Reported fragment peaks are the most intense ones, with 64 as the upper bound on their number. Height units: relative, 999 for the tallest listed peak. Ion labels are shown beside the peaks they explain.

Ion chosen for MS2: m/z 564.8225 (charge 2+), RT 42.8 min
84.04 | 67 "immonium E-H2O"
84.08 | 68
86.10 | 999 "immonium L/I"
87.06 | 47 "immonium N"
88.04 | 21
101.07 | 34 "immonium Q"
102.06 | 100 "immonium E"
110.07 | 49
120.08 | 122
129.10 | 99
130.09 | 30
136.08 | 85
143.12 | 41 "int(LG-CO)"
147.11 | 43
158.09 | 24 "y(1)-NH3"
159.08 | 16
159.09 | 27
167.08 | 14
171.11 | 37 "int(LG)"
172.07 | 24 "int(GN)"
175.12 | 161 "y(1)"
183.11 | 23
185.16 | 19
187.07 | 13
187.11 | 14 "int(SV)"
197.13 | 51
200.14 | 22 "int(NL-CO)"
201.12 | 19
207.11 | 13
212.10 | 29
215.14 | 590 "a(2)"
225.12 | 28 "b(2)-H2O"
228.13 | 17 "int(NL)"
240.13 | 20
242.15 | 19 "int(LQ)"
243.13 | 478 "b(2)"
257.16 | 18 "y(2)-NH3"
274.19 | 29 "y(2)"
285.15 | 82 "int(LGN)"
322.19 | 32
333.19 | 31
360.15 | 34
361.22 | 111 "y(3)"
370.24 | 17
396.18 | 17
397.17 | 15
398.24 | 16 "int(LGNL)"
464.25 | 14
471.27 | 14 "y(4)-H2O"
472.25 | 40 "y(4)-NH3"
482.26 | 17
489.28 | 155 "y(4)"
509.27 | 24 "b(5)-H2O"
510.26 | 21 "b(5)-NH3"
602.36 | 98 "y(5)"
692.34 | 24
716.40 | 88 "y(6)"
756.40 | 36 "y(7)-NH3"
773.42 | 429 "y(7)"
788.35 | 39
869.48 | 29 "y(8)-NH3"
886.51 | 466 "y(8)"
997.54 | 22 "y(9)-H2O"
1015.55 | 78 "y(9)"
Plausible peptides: {"LELGNLQSVR": 0.99}
Chemical formula: C48H85N15O16 | Precursor error: +0.5 ppm | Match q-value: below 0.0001 | Species: Phaeodactylum tricornutum | Precursor neutral mass: 1127.630 Da | Order not shown by the fragments: none

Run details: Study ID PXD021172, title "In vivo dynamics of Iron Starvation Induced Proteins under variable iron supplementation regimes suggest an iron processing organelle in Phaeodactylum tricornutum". The sample was sourced from Phaeodactylum tricornutum. The sample: material: cells. Enzyme used for proteolysis: trypsin. Spectra were acquired on Q Exactive Plus.